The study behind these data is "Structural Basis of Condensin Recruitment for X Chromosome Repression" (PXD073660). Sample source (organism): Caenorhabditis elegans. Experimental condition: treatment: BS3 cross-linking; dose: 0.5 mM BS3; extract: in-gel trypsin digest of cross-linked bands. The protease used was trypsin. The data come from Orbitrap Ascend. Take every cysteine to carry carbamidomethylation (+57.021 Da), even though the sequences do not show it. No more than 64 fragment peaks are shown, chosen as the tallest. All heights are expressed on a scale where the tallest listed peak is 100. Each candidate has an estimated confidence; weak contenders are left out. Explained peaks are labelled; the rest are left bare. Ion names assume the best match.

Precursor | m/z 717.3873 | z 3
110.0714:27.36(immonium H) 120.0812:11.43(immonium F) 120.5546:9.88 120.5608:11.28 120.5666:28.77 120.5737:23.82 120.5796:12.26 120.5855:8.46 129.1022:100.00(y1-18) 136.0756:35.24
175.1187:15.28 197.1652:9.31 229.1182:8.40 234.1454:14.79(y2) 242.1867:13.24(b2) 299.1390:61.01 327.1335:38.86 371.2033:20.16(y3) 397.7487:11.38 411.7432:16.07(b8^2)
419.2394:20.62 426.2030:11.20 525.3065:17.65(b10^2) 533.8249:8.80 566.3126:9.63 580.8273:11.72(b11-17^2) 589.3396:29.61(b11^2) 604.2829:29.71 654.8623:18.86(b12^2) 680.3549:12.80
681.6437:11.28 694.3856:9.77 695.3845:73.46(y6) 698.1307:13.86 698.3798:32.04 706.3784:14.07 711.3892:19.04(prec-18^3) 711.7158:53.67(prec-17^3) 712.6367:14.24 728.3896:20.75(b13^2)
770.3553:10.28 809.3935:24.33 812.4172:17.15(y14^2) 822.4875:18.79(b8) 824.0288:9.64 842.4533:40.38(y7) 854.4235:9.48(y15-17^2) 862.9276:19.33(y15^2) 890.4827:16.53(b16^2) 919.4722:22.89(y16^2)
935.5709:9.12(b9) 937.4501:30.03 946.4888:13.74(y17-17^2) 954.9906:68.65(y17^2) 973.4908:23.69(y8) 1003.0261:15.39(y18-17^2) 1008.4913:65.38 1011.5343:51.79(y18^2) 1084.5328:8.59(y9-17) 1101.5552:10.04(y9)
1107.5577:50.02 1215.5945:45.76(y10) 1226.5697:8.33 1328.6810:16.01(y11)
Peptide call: KLALTASHINQMFPNIHSK
Probability correct: 99%
Other possibilities: n/a
Modified residues: none | Chemical formula: C96H156N28O26S | Bond coverage: 13 of 18 | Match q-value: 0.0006 | From protein: Condensin complex subunit dpy-26 (dpy-26, G5EGE9) | Protein positions: 958-976 | Protein's organism: Caenorhabditis elegans | Measured neutral mass: 2149.140 Da